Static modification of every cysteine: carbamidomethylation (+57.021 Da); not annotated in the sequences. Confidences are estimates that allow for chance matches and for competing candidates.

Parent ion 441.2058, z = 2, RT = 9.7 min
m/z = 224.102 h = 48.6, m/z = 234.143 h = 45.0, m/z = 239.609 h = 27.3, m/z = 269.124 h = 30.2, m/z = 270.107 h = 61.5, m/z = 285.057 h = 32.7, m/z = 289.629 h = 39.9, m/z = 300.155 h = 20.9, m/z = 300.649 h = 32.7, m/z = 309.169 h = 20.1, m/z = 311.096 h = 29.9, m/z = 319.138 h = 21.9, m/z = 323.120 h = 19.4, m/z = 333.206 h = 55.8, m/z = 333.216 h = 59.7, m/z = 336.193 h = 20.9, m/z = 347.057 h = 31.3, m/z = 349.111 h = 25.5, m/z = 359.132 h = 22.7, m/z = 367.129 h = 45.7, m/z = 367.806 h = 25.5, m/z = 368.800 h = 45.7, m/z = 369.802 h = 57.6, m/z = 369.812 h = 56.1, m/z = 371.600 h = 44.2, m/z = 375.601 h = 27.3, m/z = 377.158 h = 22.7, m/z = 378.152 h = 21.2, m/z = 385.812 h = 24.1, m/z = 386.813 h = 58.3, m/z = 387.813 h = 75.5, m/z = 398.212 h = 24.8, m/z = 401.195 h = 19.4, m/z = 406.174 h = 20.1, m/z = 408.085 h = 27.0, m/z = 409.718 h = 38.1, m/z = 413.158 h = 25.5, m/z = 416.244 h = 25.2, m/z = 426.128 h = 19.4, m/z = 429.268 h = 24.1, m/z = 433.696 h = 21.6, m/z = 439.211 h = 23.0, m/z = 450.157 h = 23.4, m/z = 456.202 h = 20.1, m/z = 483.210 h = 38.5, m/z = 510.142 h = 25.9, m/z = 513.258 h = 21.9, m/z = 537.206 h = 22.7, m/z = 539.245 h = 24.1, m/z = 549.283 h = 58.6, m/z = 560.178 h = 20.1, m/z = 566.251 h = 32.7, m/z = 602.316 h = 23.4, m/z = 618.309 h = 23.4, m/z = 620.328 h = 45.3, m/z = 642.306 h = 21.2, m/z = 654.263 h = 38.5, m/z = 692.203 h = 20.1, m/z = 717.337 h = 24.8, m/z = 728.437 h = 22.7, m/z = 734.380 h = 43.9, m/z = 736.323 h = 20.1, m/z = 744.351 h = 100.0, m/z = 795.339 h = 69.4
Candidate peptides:
* M(ox)NADTVSK, secure, 99%
Modifications: oxidation on M1
Theoretical neutral mass: 880.3960 Da
Precursor error: +1.1 ppm
Backbone bonds with an ion: 5 of 7
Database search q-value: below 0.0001
Protein: Cytidine deaminase (CCNA_03107, A0A0H3CBF2)
Position in protein: 1-8
Species: Caulobacter vibrioides
Residues whose order the peaks leave open: D4-T5, S7-K8
Ion assignments: 234.143 -> y(2), 333.216 -> y(3), 549.283 -> y(5), 620.328 -> y(6), 734.380 -> y(7), 416.244 -> y(4)-H2O, 602.316 -> y(6)-H2O, 717.337 -> y(7)-NH3, 269.124 -> b(3)-CH4SO

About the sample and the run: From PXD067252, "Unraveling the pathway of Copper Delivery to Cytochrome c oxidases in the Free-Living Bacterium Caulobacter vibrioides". Sample species: Caulobacter vibrioides NA1000. Sample conditions: strain: NA1000; material: whole cells. Protease used: trypsin. Acquisition instrument: timsTOF Pro.